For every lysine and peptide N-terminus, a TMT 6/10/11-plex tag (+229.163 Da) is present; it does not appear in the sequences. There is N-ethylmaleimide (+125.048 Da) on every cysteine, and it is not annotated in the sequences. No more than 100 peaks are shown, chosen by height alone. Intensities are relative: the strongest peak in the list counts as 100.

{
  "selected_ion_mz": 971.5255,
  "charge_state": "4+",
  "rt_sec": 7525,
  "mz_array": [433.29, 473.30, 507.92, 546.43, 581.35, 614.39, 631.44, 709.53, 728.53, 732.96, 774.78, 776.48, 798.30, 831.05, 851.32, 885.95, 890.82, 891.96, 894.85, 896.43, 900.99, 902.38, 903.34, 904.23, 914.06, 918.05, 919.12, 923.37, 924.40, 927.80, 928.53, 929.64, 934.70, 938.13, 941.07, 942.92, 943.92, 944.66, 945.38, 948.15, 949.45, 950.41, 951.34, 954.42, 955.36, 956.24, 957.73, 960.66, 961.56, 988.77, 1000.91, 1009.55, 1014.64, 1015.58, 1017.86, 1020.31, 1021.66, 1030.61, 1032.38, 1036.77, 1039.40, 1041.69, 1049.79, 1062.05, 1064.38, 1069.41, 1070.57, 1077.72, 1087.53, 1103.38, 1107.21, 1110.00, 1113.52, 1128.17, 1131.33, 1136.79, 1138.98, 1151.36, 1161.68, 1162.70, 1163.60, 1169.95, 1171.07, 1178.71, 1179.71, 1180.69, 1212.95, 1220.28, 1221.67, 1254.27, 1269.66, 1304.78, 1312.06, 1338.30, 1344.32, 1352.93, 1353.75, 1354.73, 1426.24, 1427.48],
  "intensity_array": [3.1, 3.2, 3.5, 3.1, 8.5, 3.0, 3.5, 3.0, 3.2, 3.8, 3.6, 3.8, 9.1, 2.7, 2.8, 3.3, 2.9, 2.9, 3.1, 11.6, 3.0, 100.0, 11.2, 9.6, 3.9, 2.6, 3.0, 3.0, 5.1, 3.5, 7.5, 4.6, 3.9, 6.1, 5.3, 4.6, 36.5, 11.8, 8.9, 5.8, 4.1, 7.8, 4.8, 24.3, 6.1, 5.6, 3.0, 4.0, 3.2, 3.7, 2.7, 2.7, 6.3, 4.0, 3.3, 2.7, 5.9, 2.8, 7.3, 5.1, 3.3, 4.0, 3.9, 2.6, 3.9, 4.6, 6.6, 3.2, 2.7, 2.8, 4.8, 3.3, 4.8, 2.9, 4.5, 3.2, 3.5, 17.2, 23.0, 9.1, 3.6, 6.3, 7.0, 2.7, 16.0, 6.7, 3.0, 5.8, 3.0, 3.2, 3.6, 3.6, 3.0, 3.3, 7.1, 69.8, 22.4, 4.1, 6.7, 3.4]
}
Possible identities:
1) LSLALAFSFPPVASEQPHSELGNTQQQTELGK	secure, 99%
Modifications: only the fixed ones; Elemental formula: C168[13C]8H278N42[15N]2O54; Precursor mass error: +4.1 ppm; Taxon: Mus musculus; Observed mass: 3882.073 Da
Ions assigned: [(902.38, "y23^3"), (1352.93, "y23^2 or b24-H2O^2"), (1179.71, "b9"), (944.66, "b16^2"), (798.30, "b6"), (945.38, "b7"), (1180.69, "b9+i")]

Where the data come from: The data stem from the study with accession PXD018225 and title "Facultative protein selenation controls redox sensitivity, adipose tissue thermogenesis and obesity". This sample is of Mus musculus origin. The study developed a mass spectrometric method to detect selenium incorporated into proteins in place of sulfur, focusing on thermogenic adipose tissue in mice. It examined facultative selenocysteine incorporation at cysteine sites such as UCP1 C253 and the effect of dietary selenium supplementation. Digested with trypsin. Tandem mass spectra were obtained on LTQ Orbitrap Velos by means of CID fragmentation. Fragment m/z values are accurate only to about 0.5.